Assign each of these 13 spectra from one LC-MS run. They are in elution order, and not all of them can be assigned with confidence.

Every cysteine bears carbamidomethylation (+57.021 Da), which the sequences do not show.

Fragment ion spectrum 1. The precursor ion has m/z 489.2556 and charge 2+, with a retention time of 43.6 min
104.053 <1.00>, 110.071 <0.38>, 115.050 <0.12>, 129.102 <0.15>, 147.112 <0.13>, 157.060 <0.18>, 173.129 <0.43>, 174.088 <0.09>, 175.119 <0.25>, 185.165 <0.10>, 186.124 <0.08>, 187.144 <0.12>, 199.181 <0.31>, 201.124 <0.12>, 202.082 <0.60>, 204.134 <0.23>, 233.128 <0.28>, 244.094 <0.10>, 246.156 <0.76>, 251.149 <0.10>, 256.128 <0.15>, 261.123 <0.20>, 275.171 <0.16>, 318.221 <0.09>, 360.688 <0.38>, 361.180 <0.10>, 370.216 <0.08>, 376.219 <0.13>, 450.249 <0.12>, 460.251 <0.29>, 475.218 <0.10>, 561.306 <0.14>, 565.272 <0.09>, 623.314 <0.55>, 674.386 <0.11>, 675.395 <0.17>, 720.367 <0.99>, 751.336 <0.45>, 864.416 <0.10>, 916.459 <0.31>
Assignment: IIADDFQR, medium, 80%; else LLGEEFNR, very low, 10%
More than one sequence is compatible with the scan.
Annotated peaks, taking the likeliest candidate:
104.053 <1.00> [unassigned], 110.071 <0.38> [unassigned], 115.050 <0.12> [unassigned], 129.102 <0.15> [unassigned], 147.112 <0.13> [unassigned], 157.060 <0.18> [unassigned], 173.129 <0.43> [unassigned], 174.088 <0.09> [unassigned], 175.119 <0.25> [y1], 185.165 <0.10> [unassigned], 186.124 <0.08> [unassigned], 187.144 <0.12> [unassigned], 199.181 <0.31> [a2], 201.124 <0.12> [unassigned], 202.082 <0.60> [unassigned], 204.134 <0.23> [unassigned], 233.128 <0.28> [unassigned], 244.094 <0.10> [unassigned], 246.156 <0.76> [unassigned], 251.149 <0.10> [unassigned], 256.128 <0.15> [unassigned], 261.123 <0.20> [unassigned], 275.171 <0.16> [unassigned], 318.221 <0.09> [unassigned], 360.688 <0.38> [unassigned], 361.180 <0.10> [unassigned], 370.216 <0.08> [unassigned], 376.219 <0.13> [unassigned], 450.249 <0.12> [y3], 460.251 <0.29> [unassigned], 475.218 <0.10> [unassigned], 561.306 <0.14> [unassigned], 565.272 <0.09> [y4], 623.314 <0.55> [unassigned], 674.386 <0.11> [unassigned], 675.395 <0.17> [unassigned], 720.367 <0.99> [unassigned], 751.336 <0.45> [y6], 864.416 <0.10> [y7], 916.459 <0.31> [unassigned]
Probable co-eluting peptide: AGMPYVDAR, charge 2, m/z 490.24; its peaks: 246.156 y2, 361.180 y3, 460.251 y4, 623.314 y5, 720.367 y6

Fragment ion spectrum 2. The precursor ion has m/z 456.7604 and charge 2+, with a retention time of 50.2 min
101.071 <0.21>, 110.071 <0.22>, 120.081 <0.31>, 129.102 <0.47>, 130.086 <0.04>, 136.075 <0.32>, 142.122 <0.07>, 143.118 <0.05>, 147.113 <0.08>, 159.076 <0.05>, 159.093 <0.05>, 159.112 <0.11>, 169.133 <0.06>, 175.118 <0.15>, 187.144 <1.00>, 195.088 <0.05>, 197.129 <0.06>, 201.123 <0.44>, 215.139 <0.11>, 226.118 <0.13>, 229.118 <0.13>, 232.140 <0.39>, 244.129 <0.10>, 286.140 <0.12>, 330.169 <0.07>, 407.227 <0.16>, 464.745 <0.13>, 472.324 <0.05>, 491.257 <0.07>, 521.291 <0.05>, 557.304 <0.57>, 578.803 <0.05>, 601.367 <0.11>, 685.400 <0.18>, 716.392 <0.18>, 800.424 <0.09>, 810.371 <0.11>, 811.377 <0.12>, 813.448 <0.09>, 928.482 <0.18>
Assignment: VPDEALLR, fairly high, 90%
Theoretical neutral mass: 911.5076 Da
Error: -1.5 ppm
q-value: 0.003
Taxon: Cupriavidus metallidurans
Annotated peaks:
101.071 <0.21> [unassigned], 110.071 <0.22> [unassigned], 120.081 <0.31> [unassigned], 129.102 <0.47> [unassigned], 130.086 <0.04> [unassigned], 136.075 <0.32> [unassigned], 142.122 <0.07> [unassigned], 143.118 <0.05> [unassigned], 147.113 <0.08> [unassigned], 159.076 <0.05> [unassigned], 159.093 <0.05> [unassigned], 159.112 <0.11> [unassigned], 169.133 <0.06> [a2], 175.118 <0.15> [y1], 187.144 <1.00> [unassigned], 195.088 <0.05> [unassigned], 197.129 <0.06> [b2], 201.123 <0.44> [unassigned], 215.139 <0.11> [unassigned], 226.118 <0.13> [unassigned], 229.118 <0.13> [unassigned], 232.140 <0.39> [unassigned], 244.129 <0.10> [unassigned], 286.140 <0.12> [unassigned], 330.169 <0.07> [unassigned], 407.227 <0.16> [y7++], 464.745 <0.13> [unassigned], 472.324 <0.05> [y4], 491.257 <0.07> [unassigned], 521.291 <0.05> [unassigned], 557.304 <0.57> [unassigned], 578.803 <0.05> [unassigned], 601.367 <0.11> [y5], 685.400 <0.18> [unassigned], 716.392 <0.18> [y6], 800.424 <0.09> [unassigned], 810.371 <0.11> [unassigned], 811.377 <0.12> [unassigned], 813.448 <0.09> [y7], 928.482 <0.18> [unassigned]
Probable co-eluting peptide: TIDIGADKPLDGR, charge 3, m/z 457.58; its peaks: 215.139 b2, 232.140 y2, 330.169 b3, 557.304 y5, 685.400 y6, 800.424 y7, 928.482 y9

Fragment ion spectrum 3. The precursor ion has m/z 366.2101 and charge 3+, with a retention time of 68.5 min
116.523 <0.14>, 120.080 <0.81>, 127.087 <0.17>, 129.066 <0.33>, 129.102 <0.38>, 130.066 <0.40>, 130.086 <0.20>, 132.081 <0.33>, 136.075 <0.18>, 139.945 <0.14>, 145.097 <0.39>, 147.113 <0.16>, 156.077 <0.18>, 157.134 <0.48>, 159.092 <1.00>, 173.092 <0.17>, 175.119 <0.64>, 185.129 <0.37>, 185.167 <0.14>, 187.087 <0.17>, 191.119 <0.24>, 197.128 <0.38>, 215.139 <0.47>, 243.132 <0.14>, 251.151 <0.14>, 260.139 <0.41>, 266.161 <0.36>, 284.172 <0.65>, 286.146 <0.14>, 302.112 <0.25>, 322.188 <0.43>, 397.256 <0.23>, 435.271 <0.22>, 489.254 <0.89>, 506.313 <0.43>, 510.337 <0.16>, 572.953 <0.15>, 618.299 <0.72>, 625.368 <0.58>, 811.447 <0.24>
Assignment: IATWDLIHK, high, 99%
Theoretical neutral mass: 1095.6077 Da
Error: +0.7 ppm
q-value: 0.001
Taxon: Cupriavidus metallidurans
Annotated peaks:
116.523 <0.14> [unassigned], 120.080 <0.81> [unassigned], 127.087 <0.17> [unassigned], 129.066 <0.33> [unassigned], 129.102 <0.38> [y1-H2O], 130.066 <0.40> [unassigned], 130.086 <0.20> [y1-NH3], 132.081 <0.33> [unassigned], 136.075 <0.18> [unassigned], 139.945 <0.14> [unassigned], 145.097 <0.39> [unassigned], 147.113 <0.16> [y1], 156.077 <0.18> [unassigned], 157.134 <0.48> [a2], 159.092 <1.00> [Imm-W], 173.092 <0.17> [unassigned], 175.119 <0.64> [unassigned], 185.129 <0.37> [b2], 185.167 <0.14> [unassigned], 187.087 <0.17> [unassigned], 191.119 <0.24> [unassigned], 197.128 <0.38> [unassigned], 215.139 <0.47> [unassigned], 243.132 <0.14> [unassigned], 251.151 <0.14> [unassigned], 260.139 <0.41> [unassigned], 266.161 <0.36> [y2-H2O], 284.172 <0.65> [y2], 286.146 <0.14> [unassigned], 302.112 <0.25> [unassigned], 322.188 <0.43> [unassigned], 397.256 <0.23> [y3], 435.271 <0.22> [unassigned], 489.254 <0.89> [unassigned], 506.313 <0.43> [unassigned], 510.337 <0.16> [y4], 572.953 <0.15> [unassigned], 618.299 <0.72> [unassigned], 625.368 <0.58> [y5], 811.447 <0.24> [y6]

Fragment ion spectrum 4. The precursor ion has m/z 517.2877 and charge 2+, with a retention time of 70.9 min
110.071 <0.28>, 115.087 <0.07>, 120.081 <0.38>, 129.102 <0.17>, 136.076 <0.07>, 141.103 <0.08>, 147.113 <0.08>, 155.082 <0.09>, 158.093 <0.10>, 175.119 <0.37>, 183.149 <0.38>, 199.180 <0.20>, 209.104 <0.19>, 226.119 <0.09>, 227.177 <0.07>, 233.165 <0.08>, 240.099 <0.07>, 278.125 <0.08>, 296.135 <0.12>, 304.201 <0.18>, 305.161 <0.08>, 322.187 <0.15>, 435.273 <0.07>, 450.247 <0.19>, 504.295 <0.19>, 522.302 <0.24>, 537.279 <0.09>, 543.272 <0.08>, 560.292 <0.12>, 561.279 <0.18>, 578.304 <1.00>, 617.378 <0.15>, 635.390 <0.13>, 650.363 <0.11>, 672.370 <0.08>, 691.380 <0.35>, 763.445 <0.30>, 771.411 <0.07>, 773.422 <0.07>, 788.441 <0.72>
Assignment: unassigned
Some peaks fit a peptide that may have been co-isolated: LLAHSIQPIQQFR, charge 3, m/z 517.63; its peaks: 175.119 y1, 227.177 b2, 322.187 y2, 435.273 b4, 450.247 y3, 522.302 b5, 578.304 y4, 635.390 b6, 763.445 b7, 788.441 y6

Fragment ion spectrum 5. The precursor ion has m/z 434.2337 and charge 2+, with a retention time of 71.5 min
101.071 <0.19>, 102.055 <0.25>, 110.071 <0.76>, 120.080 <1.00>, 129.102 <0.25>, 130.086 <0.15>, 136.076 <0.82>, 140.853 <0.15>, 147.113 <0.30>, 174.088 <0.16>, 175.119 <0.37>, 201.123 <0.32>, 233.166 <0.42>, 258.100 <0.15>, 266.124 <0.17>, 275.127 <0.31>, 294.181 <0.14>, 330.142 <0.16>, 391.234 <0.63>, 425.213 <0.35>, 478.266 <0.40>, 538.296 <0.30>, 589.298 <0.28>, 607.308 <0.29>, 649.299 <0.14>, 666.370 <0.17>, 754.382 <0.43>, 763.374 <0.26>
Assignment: LFESPFK, high, 99%
Theoretical neutral mass: 866.4538 Da
Error: -1.1 ppm
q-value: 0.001
Taxon: Cupriavidus metallidurans
Annotated peaks:
101.071 <0.19> [unassigned], 102.055 <0.25> [Imm-E], 110.071 <0.76> [unassigned], 120.080 <1.00> [Imm-F], 129.102 <0.25> [y1-H2O], 130.086 <0.15> [y1-NH3], 136.076 <0.82> [unassigned], 140.853 <0.15> [unassigned], 147.113 <0.30> [y1], 174.088 <0.16> [unassigned], 175.119 <0.37> [unassigned], 201.123 <0.32> [unassigned], 233.166 <0.42> [a2], 258.100 <0.15> [unassigned], 266.124 <0.17> [unassigned], 275.127 <0.31> [unassigned], 294.181 <0.14> [y2], 330.142 <0.16> [unassigned], 391.234 <0.63> [y3], 425.213 <0.35> [unassigned], 478.266 <0.40> [y4], 538.296 <0.30> [unassigned], 589.298 <0.28> [y5-H2O], 607.308 <0.29> [y5], 649.299 <0.14> [unassigned], 666.370 <0.17> [unassigned], 754.382 <0.43> [y6], 763.374 <0.26> [unassigned]

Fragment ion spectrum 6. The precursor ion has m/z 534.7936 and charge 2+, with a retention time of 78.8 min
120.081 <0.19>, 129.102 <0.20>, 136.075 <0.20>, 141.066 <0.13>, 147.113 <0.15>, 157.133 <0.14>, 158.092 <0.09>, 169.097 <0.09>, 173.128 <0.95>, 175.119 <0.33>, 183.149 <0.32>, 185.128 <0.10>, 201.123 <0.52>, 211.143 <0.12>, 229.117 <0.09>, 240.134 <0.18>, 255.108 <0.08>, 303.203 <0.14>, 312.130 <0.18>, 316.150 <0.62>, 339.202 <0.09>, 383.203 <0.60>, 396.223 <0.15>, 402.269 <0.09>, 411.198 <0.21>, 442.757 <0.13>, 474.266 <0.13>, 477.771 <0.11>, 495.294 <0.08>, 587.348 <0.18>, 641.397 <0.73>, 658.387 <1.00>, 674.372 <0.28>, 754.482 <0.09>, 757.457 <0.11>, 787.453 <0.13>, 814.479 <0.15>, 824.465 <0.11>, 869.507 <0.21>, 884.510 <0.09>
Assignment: not identified
Some peaks fit a peptide that may have been co-isolated: SLDIPAAVGVK, charge 2, m/z 535.32; its peaks: 147.113 y1, 201.123 b2, 303.203 y3, 316.150 b3, 402.269 y4, 641.397 y7, 754.482 y8, 869.507 y9

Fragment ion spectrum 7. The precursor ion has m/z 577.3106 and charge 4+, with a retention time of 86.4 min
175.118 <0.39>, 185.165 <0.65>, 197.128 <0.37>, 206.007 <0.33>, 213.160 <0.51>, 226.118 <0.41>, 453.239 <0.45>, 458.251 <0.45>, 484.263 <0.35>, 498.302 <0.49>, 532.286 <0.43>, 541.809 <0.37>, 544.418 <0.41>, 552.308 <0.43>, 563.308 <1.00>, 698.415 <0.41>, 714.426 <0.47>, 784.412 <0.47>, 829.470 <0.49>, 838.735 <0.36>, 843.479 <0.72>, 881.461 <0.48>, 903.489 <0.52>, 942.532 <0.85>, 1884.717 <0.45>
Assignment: LTTHVLDTAAGTPGAAMSITLHK, fairly high, 90%
Theoretical neutral mass: 2305.2100 Da
Error: +1.4 ppm
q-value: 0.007
Taxon: Cupriavidus metallidurans
Annotated peaks:
175.118 <0.39> [unassigned], 185.165 <0.65> [unassigned], 197.128 <0.37> [b2-H2O], 206.007 <0.33> [unassigned], 213.160 <0.51> [unassigned], 226.118 <0.41> [int PGA], 453.239 <0.45> [b4], 458.251 <0.45> [unassigned], 484.263 <0.35> [unassigned], 498.302 <0.49> [y4], 532.286 <0.43> [unassigned], 541.809 <0.37> [unassigned], 544.418 <0.41> [unassigned], 552.308 <0.43> [b5], 563.308 <1.00> [y11++], 698.415 <0.41> [y6], 714.426 <0.47> [unassigned], 784.412 <0.47> [unassigned], 829.470 <0.49> [y7], 838.735 <0.36> [unassigned], 843.479 <0.72> [unassigned], 881.461 <0.48> [b8], 903.489 <0.52> [unassigned], 942.532 <0.85> [unassigned], 1884.717 <0.45> [unassigned]

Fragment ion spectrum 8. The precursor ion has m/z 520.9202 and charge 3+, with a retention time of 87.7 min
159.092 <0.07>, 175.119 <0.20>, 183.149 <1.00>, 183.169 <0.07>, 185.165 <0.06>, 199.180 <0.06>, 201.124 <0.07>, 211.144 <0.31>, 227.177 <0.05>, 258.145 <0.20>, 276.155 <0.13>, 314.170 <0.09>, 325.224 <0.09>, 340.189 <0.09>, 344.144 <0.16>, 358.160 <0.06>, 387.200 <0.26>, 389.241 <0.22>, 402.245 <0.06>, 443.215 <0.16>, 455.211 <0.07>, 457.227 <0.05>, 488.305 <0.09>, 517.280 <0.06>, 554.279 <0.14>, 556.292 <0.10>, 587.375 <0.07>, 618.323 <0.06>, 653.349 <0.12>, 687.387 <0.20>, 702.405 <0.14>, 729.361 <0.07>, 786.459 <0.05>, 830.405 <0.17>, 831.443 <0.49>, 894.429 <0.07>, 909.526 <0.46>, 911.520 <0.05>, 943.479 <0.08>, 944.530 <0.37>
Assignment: TWEHIFETDLNR, fairly high, 85%
Theoretical neutral mass: 1559.7369 Da
Error: +1.2 ppm
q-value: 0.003
Taxon: Cupriavidus metallidurans
Annotated peaks:
159.092 <0.07> [Imm-W], 175.119 <0.20> [y1], 183.149 <1.00> [unassigned], 183.169 <0.07> [unassigned], 185.165 <0.06> [unassigned], 199.180 <0.06> [unassigned], 201.124 <0.07> [unassigned], 211.144 <0.31> [unassigned], 227.177 <0.05> [unassigned], 258.145 <0.20> [unassigned], 276.155 <0.13> [unassigned], 314.170 <0.09> [unassigned], 325.224 <0.09> [unassigned], 340.189 <0.09> [unassigned], 344.144 <0.16> [unassigned], 358.160 <0.06> [unassigned], 387.200 <0.26> [unassigned], 389.241 <0.22> [unassigned], 402.245 <0.06> [y3], 443.215 <0.16> [unassigned], 455.211 <0.07> [unassigned], 457.227 <0.05> [unassigned], 488.305 <0.09> [unassigned], 517.280 <0.06> [y4], 554.279 <0.14> [unassigned], 556.292 <0.10> [unassigned], 587.375 <0.07> [unassigned], 618.323 <0.06> [y5], 653.349 <0.12> [unassigned], 687.387 <0.20> [unassigned], 702.405 <0.14> [unassigned], 729.361 <0.07> [y6-H2O], 786.459 <0.05> [unassigned], 830.405 <0.17> [unassigned], 831.443 <0.49> [unassigned], 894.429 <0.07> [y7], 909.526 <0.46> [unassigned], 911.520 <0.05> [unassigned], 943.479 <0.08> [unassigned], 944.530 <0.37> [unassigned]

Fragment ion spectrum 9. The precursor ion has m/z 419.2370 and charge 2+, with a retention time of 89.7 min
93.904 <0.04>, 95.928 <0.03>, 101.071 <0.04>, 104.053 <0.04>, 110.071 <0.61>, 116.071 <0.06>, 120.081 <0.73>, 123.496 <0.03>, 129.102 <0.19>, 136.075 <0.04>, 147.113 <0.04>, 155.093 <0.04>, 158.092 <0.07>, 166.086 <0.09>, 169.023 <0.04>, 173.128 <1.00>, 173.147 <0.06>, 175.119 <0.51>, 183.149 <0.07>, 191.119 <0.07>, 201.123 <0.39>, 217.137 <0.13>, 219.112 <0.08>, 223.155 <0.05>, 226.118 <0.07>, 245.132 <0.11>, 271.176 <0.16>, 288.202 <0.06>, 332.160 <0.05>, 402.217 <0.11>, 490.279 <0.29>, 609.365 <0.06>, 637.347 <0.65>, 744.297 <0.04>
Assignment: SLFAMIR, medium, 75%
Annotated peaks:
93.904 <0.04> [unassigned], 95.928 <0.03> [unassigned], 101.071 <0.04> [unassigned], 104.053 <0.04> [Imm-M], 110.071 <0.61> [unassigned], 116.071 <0.06> [unassigned], 120.081 <0.73> [Imm-F], 123.496 <0.03> [unassigned], 129.102 <0.19> [unassigned], 136.075 <0.04> [unassigned], 147.113 <0.04> [unassigned], 155.093 <0.04> [unassigned], 158.092 <0.07> [y1-NH3], 166.086 <0.09> [unassigned], 169.023 <0.04> [unassigned], 173.128 <1.00> [a2], 173.147 <0.06> [unassigned], 175.119 <0.51> [y1], 183.149 <0.07> [unassigned], 191.119 <0.07> [int FA-CO], 201.123 <0.39> [b2], 217.137 <0.13> [int MI-CO], 219.112 <0.08> [int FA], 223.155 <0.05> [unassigned], 226.118 <0.07> [unassigned], 245.132 <0.11> [int MI], 271.176 <0.16> [y2-NH3], 288.202 <0.06> [y2], 332.160 <0.05> [unassigned], 402.217 <0.11> [y3-NH3], 490.279 <0.29> [y4], 609.365 <0.06> [unassigned], 637.347 <0.65> [y5], 744.297 <0.04> [unassigned]

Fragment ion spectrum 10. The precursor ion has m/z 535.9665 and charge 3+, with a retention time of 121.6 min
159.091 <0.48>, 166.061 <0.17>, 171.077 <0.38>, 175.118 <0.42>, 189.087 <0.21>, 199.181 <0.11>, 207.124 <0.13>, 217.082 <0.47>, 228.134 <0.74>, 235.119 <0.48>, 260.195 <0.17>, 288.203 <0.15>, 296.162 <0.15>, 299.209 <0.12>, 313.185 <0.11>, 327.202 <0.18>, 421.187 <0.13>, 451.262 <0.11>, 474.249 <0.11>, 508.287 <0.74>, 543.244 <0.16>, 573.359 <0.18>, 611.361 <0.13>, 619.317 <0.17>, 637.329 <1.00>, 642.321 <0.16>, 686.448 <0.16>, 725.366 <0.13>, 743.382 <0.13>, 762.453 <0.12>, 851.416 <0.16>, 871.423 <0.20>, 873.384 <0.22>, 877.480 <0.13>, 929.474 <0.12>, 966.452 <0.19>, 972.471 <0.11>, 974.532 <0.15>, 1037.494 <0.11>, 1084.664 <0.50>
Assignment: TDAPHPSTLIEALLK, fairly high, 90%
Theoretical neutral mass: 1604.8774 Da
Error: +0.2 ppm
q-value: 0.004
Taxon: Cupriavidus metallidurans
Annotated peaks:
159.091 <0.48> [unassigned], 166.061 <0.17> [unassigned], 171.077 <0.38> [unassigned], 175.118 <0.42> [unassigned], 189.087 <0.21> [a2], 199.181 <0.11> [unassigned], 207.124 <0.13> [unassigned], 217.082 <0.47> [b2], 228.134 <0.74> [unassigned], 235.119 <0.48> [unassigned], 260.195 <0.17> [y2], 288.203 <0.15> [unassigned], 296.162 <0.15> [unassigned], 299.209 <0.12> [unassigned], 313.185 <0.11> [unassigned], 327.202 <0.18> [unassigned], 421.187 <0.13> [unassigned], 451.262 <0.11> [unassigned], 474.249 <0.11> [unassigned], 508.287 <0.74> [unassigned], 543.244 <0.16> [unassigned], 573.359 <0.18> [y5], 611.361 <0.13> [y11++], 619.317 <0.17> [unassigned], 637.329 <1.00> [unassigned], 642.321 <0.16> [unassigned], 686.448 <0.16> [y6], 725.366 <0.13> [unassigned], 743.382 <0.13> [unassigned], 762.453 <0.12> [unassigned], 851.416 <0.16> [unassigned], 871.423 <0.20> [unassigned], 873.384 <0.22> [unassigned], 877.480 <0.13> [unassigned], 929.474 <0.12> [unassigned], 966.452 <0.19> [unassigned], 972.471 <0.11> [unassigned], 974.532 <0.15> [unassigned], 1037.494 <0.11> [unassigned], 1084.664 <0.50> [y10]

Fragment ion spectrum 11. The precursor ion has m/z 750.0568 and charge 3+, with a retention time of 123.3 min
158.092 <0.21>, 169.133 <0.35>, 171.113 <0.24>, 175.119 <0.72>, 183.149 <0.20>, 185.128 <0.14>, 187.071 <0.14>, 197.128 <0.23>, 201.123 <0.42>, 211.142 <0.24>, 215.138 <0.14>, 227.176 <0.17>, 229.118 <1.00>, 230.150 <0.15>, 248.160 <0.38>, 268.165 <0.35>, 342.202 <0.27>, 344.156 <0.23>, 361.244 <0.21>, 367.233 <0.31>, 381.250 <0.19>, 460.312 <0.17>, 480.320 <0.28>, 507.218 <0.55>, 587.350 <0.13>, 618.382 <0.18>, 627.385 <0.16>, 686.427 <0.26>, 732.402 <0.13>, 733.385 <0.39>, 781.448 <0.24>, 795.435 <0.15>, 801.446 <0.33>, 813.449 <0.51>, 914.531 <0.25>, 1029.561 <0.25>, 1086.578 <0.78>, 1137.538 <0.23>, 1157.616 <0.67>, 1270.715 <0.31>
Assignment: unassigned
Some peaks fit a peptide that may have been co-isolated: VELAGDLDVEALVR, charge 2, m/z 749.91; its peaks: 175.119 y1, 229.118 b2, 342.202 b3, 587.350 y5, 801.446 y7, 914.531 y8, 1029.561 y9, 1086.578 y10, 1157.616 y11

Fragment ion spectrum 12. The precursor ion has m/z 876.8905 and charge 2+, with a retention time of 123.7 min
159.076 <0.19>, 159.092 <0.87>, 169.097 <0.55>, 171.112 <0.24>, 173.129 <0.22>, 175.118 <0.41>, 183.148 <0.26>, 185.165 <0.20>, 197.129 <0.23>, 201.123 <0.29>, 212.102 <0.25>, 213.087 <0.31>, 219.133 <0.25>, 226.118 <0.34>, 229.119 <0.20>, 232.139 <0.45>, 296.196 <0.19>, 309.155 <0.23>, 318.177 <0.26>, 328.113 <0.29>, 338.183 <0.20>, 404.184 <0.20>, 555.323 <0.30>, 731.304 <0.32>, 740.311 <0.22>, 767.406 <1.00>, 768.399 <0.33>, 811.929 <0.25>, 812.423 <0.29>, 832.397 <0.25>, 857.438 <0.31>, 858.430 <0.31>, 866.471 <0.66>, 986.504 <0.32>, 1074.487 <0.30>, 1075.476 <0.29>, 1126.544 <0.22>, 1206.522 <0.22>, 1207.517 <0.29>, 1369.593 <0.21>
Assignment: none found

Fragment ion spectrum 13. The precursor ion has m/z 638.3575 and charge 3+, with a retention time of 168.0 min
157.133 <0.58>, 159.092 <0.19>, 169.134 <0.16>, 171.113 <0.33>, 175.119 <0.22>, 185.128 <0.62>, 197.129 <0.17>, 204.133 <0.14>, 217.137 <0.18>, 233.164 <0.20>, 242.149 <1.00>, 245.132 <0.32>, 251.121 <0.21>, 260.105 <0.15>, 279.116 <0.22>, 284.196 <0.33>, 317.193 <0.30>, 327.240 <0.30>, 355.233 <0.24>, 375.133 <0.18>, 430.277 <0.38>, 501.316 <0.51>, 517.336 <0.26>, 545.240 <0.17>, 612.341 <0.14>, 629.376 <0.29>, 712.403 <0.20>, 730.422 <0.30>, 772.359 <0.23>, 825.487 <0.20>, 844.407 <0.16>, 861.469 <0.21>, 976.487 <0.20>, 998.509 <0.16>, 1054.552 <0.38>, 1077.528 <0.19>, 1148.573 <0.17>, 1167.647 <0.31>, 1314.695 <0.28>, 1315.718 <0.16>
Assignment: no peptide assigned

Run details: Sample origin: Cupriavidus metallidurans CH34. Ultrasonication, ultracentrifugation into soluble and membrane fractions, SP3 digestion with trypsin/Lys-C, C18 cleanup; 180 min nanoLC gradient, Orbitrap Exploris 480 with FAIMS, label-free. Recorded for this sample: medium: Tris-buffered mineral salt medium with sodium gluconate. Cleaved with trypsin. Fragment spectra were generated by HCD and measured on Orbitrap Exploris 480.